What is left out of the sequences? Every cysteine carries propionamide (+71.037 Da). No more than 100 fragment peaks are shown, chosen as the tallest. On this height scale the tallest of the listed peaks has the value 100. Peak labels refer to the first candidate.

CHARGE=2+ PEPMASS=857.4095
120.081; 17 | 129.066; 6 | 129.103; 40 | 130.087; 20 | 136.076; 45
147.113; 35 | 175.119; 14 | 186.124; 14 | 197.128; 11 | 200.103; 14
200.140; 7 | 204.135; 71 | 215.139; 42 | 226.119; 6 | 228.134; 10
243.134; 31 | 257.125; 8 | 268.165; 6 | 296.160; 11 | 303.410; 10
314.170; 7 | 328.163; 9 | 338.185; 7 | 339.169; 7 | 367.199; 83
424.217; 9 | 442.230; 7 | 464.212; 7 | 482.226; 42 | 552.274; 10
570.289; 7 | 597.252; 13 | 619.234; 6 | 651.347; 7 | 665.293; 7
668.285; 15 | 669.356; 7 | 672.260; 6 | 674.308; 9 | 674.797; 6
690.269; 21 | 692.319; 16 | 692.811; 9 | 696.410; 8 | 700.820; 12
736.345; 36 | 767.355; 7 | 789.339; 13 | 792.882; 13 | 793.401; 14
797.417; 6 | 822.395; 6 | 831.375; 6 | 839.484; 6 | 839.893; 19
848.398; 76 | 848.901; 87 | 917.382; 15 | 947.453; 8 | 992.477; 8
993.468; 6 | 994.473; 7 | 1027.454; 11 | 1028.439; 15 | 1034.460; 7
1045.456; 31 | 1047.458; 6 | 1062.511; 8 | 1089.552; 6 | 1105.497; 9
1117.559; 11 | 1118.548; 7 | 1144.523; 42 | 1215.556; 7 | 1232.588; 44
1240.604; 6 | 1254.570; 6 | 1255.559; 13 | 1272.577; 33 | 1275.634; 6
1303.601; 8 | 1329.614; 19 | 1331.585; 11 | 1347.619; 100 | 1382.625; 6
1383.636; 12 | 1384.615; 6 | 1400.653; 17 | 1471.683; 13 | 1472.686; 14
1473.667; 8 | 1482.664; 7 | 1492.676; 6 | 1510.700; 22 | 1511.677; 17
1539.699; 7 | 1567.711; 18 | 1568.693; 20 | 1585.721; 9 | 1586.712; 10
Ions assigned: nothing assigned
Proposed sequence: unknown

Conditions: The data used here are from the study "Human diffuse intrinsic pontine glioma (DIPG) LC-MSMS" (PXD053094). Taxonomy: Homo sapiens. The study examines how H3.3K27M oncohistones drive CREB5/ID1 expression to sustain stem-like states in diffuse intrinsic pontine glioma cells, and how CREB5 cooperates with BRG1. Flag-tag immunoprecipitation coupled with mass spectrometry was used to identify interaction partners of a Flag-tagged bait, compared with an empty-vector control. The sample: material: anti-Flag immunoprecipitate from whole-cell lysate; extract: Flag affinity pull-down, SDS-PAGE gel bands. Digestion enzyme: trypsin. The peptide ions were fragmented by HCD; the mass spectrometer was Q Exactive HF.